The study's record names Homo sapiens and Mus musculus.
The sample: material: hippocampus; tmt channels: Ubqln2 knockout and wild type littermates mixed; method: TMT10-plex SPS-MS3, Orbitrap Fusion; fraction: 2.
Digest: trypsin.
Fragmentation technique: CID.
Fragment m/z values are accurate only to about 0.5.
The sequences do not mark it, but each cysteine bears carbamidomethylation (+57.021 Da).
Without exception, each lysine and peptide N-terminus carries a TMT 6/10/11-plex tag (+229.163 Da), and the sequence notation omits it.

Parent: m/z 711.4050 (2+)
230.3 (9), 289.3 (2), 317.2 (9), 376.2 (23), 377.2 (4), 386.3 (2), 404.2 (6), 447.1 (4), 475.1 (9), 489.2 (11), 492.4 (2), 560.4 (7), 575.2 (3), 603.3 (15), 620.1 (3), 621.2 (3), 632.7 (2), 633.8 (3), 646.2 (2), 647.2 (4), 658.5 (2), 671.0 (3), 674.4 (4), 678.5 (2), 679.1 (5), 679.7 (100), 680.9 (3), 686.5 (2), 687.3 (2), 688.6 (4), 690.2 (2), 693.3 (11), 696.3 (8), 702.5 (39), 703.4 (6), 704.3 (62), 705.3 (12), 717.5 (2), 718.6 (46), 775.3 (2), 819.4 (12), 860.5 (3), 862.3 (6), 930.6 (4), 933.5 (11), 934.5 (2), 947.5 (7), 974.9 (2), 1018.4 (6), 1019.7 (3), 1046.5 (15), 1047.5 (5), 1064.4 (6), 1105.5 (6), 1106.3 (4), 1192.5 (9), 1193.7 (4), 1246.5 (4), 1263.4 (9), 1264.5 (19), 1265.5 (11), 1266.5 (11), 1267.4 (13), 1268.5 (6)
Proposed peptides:
* SSAQN(deam)GSALK (99%)
PTMs: deamidation on N5
Molecular formula: C54[13C]8H106N14[15N]2O21
Calculated monoisotopic mass: 1420.7928 Da
Precursor error: +1.9 ppm
Bond coverage: 9 of 9
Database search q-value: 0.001
Neutral mass: 1420.795 Da
Peaks accounted for:
230.3 9 unassigned
289.3 2 a(1)
317.2 9 b(1)
376.2 23 y(1) or a(2)
377.2 4 unassigned
386.3 2 b(2)-H2O
404.2 6 b(2)
447.1 4 a(3)
475.1 9 b(3)
489.2 11 y(2)
492.4 2 unassigned
560.4 7 y(3)
575.2 3 a(4)
603.3 15 b(4)
620.1 3 unassigned
621.2 3 unassigned
632.7 2 unassigned
633.8 3 unassigned
646.2 2 unassigned
647.2 4 y(4)
658.5 2 unassigned
671.0 3 unassigned
674.4 4 unassigned
678.5 2 unassigned
679.1 5 unassigned
679.7 100 unassigned
680.9 3 unassigned
686.5 2 y(5)-H2O
687.3 2 unassigned
688.6 4 unassigned
690.2 2 unassigned
693.3 11 unassigned
696.3 8 unassigned
702.5 39 precursor-H2O^2
703.4 6 unassigned
704.3 62 y(5)
705.3 12 y(5) M+1
717.5 2 unassigned
718.6 46 b(5)
775.3 2 b(6)
819.4 12 y(6)
860.5 3 unassigned
862.3 6 b(7)
930.6 4 y(7)-NH3
933.5 11 b(8)
934.5 2 b(8) M+1
947.5 7 y(7)
974.9 2 unassigned
1018.4 6 unassigned
1019.7 3 unassigned
1046.5 15 b(9)
1047.5 5 b(9) M+1
1064.4 6 unassigned
1105.5 6 y(9)
1106.3 4 y(9) M+1
1192.5 9 unassigned
1193.7 4 unassigned
1246.5 4 unassigned
1263.4 9 unassigned
1264.5 19 unassigned
1265.5 11 unassigned
1266.5 11 unassigned
1267.4 13 unassigned
1268.5 6 unassigned